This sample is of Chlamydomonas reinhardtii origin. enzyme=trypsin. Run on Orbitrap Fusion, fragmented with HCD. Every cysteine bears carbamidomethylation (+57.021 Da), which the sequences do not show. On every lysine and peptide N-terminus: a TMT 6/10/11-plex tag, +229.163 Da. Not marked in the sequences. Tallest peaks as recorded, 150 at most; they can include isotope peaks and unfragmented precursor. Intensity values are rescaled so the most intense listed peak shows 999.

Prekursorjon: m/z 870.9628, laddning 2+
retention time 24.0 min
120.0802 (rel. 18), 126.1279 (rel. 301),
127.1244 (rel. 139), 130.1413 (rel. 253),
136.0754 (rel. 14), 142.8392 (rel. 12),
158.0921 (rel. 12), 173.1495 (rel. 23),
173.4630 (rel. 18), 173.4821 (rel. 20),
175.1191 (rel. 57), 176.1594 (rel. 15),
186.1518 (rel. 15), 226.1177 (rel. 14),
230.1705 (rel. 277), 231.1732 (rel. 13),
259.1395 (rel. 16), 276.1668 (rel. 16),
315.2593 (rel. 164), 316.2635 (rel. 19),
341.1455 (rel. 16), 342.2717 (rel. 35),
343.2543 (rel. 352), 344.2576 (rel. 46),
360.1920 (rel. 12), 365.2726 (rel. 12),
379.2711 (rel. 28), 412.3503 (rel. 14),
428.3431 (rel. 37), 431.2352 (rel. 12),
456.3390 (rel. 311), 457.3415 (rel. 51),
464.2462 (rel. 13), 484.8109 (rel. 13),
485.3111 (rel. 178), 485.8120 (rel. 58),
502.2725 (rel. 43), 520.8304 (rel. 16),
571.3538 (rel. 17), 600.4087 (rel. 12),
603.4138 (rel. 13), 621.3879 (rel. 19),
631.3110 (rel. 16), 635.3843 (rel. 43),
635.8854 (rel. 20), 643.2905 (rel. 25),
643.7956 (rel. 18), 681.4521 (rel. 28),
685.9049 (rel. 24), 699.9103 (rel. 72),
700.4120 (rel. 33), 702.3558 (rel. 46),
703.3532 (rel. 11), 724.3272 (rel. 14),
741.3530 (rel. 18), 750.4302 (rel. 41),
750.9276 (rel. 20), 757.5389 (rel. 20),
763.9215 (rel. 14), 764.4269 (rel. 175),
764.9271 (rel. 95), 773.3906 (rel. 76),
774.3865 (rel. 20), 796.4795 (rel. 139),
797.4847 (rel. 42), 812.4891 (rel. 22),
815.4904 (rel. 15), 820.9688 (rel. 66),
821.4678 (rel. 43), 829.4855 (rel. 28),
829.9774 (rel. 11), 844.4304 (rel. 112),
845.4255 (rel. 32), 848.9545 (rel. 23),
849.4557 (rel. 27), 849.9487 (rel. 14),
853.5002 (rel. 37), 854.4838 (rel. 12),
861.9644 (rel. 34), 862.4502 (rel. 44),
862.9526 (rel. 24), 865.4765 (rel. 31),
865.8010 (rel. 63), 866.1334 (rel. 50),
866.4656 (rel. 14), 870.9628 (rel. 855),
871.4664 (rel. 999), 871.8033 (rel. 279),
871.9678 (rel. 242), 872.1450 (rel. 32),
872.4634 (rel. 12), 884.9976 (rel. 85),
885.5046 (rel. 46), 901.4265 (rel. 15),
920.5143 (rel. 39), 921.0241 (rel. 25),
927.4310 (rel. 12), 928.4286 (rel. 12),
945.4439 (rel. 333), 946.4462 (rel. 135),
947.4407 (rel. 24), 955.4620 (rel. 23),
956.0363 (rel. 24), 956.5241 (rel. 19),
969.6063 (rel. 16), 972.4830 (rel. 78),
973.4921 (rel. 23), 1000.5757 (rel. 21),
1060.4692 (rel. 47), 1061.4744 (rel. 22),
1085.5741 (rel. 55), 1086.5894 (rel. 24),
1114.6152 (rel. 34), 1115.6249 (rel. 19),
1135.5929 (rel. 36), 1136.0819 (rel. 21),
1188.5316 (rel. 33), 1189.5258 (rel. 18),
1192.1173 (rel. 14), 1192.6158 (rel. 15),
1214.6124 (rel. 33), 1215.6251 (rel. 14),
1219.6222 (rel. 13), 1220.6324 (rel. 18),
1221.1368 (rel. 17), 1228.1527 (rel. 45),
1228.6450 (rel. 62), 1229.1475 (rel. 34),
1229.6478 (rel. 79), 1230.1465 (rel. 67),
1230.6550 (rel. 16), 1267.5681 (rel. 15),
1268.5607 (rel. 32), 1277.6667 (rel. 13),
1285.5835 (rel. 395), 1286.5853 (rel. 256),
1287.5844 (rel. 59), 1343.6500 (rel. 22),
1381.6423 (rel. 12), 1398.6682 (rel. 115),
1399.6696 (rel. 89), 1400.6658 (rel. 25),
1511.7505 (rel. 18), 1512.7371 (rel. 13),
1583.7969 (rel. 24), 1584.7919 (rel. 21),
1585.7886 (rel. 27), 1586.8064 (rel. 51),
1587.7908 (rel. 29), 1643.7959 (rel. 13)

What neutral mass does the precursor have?
1739.911 Da, from (m/z − 1.00728) × 2.

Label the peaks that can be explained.
871.4664 is precursor^2+ isotope | 870.9628 is precursor^2+ | 1285.5835 is y11 | 343.2543 is b1 | 945.4439 is y8 | 456.3390 is b2 | 126.1279 is reporter | 230.1705 is whole tag | 1286.5853 is y11 isotope | 130.1413 is reporter | 871.9678 is precursor^2+ 2nd isotope | 315.2593 is a1 | 796.4795 is b5 | 127.1244 is reporter | 946.4462 is y8 isotope | 1398.6682 is y12 | 1399.6696 is y12 isotope | 1287.5844 is y11 2nd isotope | 175.1191 is y1 | 457.3415 is b2 isotope | 1060.4692 is y9 | 344.2576 is b1 isotope | 862.4502 is precursor-NH3^2+ | 797.4847 is b5 isotope | 428.3431 is a2 | 853.5002 is b6 | 1114.6152 is b8 | 861.9644 is precursor-H2O^2+ | 1188.5316 is y10 | 1268.5607 is y11-NH3 | 681.4521 is b4 | 1400.6658 is y12 2nd isotope | 643.2905 is y11^2+ | 862.9526 is precursor-NH3^2+ isotope | 1061.4744 is y9 isotope | 1000.5757 is b7 | 316.2635 is a1 isotope | 1115.6249 is b8 isotope | 741.3530 is y6 | 1189.5258 is y10 isotope | 643.7956 is y11^2+ isotope | 120.0802 is F immonium | 276.1668 is y2 | 259.1395 is y2-NH3 | 341.1455 is int PQD | 1267.5681 is y11-H2O | 136.0754 is Y immonium | 724.3272 is y6-NH3 | 226.1177 is int PQ | 464.2462 is y4 | 231.1732 is whole tag isotope | 1277.6667 is b9 | 158.0921 is y1-NH3 | 1381.6423 is y12-NH3 | 928.4286 is y8-H2O isotope | 872.4634 is precursor^2+ 3rd isotope | 360.1920 is y3-NH3 | 927.4310 is y8-H2O

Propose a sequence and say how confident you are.
  ILPQDGFNYSTTR (prob. 99%)
Apparently also in the isolation window: IGKPDATQEELQAAAEAANAR/3 at m/z 871.47, with 431.2352 is y4 | 502.2725 is y5 | 702.3558 is y7 | 757.5389 is b3 | 773.3906 is y8 | 844.4304 is y9 | 972.4830 is y10 | 1085.5741 is y11 | 1214.6124 is y12 | 1343.6500 is y13 | 1643.7959 is y16